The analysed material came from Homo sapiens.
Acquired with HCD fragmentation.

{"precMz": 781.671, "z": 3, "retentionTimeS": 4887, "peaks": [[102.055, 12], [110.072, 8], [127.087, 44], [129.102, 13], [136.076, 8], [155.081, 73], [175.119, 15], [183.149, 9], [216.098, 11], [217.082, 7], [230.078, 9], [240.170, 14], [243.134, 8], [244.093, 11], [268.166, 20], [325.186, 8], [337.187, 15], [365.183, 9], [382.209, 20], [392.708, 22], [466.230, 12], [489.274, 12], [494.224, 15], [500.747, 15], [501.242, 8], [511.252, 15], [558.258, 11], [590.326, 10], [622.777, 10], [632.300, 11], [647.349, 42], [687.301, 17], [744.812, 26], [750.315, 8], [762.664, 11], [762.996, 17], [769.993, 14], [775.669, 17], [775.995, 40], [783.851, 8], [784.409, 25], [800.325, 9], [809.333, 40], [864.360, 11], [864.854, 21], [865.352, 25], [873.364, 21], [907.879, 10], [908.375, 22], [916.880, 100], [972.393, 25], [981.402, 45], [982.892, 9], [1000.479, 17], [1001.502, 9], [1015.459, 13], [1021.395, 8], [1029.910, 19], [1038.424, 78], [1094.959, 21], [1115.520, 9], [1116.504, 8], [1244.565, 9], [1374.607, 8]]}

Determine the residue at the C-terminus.
Residue: arginine (R).

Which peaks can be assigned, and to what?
{"E immonium": 102.06, "H immonium": 110.07, "a_2": 127.09, "b_2": 155.08, "y_1": 175.12, "SQ internal": 216.10, "ES internal": 217.08, "a_3": 240.17, "NE internal": 244.09, "b_3": 268.17, "PLN internal": 325.19, "b_4-NH3": 365.18, "b_4": 382.21, "y_7(2+)": 392.71, "y_4": 489.27, "b_5-NH3": 494.22, "y_9(2+)": 500.75, "b_5": 511.25, "y_10(2+)": 558.26, "y_5": 590.33, "y_11(2+)": 622.78, "y_6": 647.35, "y_12(2+)": 687.30, "y_13(2+)": 744.81, "y_20(3+)": 762.66, "y_20(3+)+i": 763.00, "precursor-H2O(3+)": 775.67, "precursor-NH3(3+)": 776.00, "y_7": 784.41, "y_14-H2O(2+)": 800.33, "y_14(2+)": 809.33, "y_15-H2O(2+)": 864.36, "y_15-NH3(2+)": 864.85, "y_15-NH3(2+)+i": 865.35, "y_15(2+)": 873.36, "y_16-H2O(2+)": 907.88, "y_16-NH3(2+)": 908.38, "y_16(2+)": 916.88, "y_17-H2O(2+)": 972.39, "y_17(2+)": 981.40, "y_9": 1000.48, "y_18-NH3(2+)": 1029.91, "y_18(2+)": 1038.42, "y_19(2+)": 1094.96, "y_10": 1115.52}

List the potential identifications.
GPLNESQEDEEDSEHGTSLNR
Chance of being right: 0.99